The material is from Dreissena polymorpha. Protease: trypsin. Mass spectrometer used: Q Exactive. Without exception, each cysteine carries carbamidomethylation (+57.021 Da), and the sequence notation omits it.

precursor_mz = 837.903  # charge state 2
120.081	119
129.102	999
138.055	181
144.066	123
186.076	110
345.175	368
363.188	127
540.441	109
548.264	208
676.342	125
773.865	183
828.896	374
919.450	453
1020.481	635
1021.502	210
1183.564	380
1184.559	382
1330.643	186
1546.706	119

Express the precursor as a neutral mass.
The expression (m/z − 1.00728) × 2 evaluates to 1673.791 Da.

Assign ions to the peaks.
363.188 -> y3, 548.264 -> y5, 919.450 -> y9, 1020.481 -> y10, 1183.564 -> y11, 1330.643 -> y12, 1546.706 -> y14, 773.865 -> y14^2, 345.175 -> b3, 1184.559 -> b11, 129.102 -> y1-H2O, 828.896 -> precursor-H2O^2, 120.081 -> imm(F)

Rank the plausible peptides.
KTDFYTGGEKGQSEK (confidence 99%)

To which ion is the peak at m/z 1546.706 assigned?
m/z 1546.706 corresponds to y14, i.e. the last 14 residues (TDFYTGGEKGQSEK), charge 1+.

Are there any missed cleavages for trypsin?
2 found, after K1 and K10.

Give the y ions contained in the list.
y3, y5, y9, y10, y11, y12 and y14.

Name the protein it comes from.
Nuclear migration protein nudC (DPMN_055280, A0A9D4HQI4), residues 36 to 50; the same sequence is also encoded elsewhere (other genes: 1).